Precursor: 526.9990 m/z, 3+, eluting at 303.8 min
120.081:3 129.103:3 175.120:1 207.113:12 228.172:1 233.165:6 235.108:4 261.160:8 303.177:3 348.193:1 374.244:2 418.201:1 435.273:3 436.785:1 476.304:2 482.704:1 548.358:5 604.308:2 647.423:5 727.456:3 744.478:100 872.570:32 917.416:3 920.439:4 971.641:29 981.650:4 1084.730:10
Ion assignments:
y1 +R 175.120
y3 +FI 435.273
y4 +I 548.358
y5 +V 647.423
y6 +P 744.478
y7 +K 872.570
y7^2 436.785
y8 +V 971.641
y9 +I 1084.730
b2 +SF 235.108
b3 +L 348.193
y6-NH3 727.456
a2 207.113
internal VK 228.172
internal FL-CO 233.165
internal FL 261.160
internal LFI 374.244
imm(F) 120.081
Sequence: SFLFIVKPVIFIR (secure, 99%)
Theoretical neutral mass: 1577.9698 Da; Precursor mass error: +3.4 ppm; Intensity explained: 90%; Species: Toxoplasma gondii; Measured neutral mass: 1577.975 Da; Order not shown by the fragments: S1-F2, F11-I12

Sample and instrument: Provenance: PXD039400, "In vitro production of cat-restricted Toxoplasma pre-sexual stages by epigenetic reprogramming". Species in the dataset: Homo sapiens and Toxoplasma gondii RH. Experimental condition: strain: RH AP2XII-1 mAID / AP2XI-2 mAID; material: infected human foreskin fibroblast cells; genotype: AP2XII-1 and AP2XI-2 conditional double knockdown (auxin-inducible degron); treatment: indole-3-acetic acid (AP2 depletion); time: 48 h; medium: DMEM with 10% fetal bovine serum. The proteins underwent trypsin digestion. The spectra were recorded on Q Exactive HF.